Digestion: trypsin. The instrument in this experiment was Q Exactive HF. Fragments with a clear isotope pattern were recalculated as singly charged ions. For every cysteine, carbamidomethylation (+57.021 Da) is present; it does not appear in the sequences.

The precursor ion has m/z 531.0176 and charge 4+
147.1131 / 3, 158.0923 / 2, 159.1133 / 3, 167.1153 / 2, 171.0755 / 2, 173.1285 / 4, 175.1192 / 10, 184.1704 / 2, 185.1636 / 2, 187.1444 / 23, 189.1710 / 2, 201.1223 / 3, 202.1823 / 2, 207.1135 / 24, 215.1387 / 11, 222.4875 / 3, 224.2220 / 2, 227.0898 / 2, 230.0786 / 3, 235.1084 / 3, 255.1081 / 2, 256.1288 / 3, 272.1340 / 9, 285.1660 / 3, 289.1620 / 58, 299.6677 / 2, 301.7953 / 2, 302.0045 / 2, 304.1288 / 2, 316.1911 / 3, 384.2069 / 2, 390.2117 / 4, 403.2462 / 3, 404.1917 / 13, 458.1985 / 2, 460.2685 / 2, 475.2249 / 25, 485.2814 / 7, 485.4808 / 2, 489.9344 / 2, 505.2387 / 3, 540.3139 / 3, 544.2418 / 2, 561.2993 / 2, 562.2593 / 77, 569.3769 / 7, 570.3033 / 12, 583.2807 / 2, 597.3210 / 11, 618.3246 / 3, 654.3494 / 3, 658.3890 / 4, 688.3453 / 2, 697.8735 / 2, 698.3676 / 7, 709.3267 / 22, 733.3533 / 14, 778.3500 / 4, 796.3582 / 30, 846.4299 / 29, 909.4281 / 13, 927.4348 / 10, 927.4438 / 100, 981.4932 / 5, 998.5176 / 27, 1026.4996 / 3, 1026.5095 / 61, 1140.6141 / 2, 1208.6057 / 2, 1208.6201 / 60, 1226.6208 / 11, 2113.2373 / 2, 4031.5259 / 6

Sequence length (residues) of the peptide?
Residues: 19.

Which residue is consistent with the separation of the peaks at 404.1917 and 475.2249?
Taking the difference yields 71.0332, in agreement with alanine (A), residue mass 71.0371.

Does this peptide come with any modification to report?
No reportable modification.

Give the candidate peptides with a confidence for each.
RFVGHTNDVLSVSFSADNR
Probability correct: 99%
Lower-ranked matches: none found

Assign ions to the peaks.
y1-NH3 = 158.09, int(LS-CO) = 173.13, y1 = 175.12, int(LS) = 201.12, int(SF-CO) = 207.11, int(ND) = 230.08, int(SF) = 235.11, y2-NH3 = 272.13, y2 = 289.16, b3 = 403.25, y3 = 404.19, y4-NH3 = 458.20, b4 = 460.27, y4 = 475.22, b9-NH3++ = 505.24, y5-H2O = 544.24, b10-H2O++ = 561.30, y5 = 562.26, b10++ = 570.30, b5 = 597.32, b12-H2O++ = 654.35, b13-H2O++ = 697.87, b6 = 698.37, y6 = 709.33, y7-H2O = 778.35, y7 = 796.36, y17++ = 909.43, b8 = 927.44, a9 = 998.52, b9 = 1026.51, b11-H2O = 1208.62, b11 = 1226.62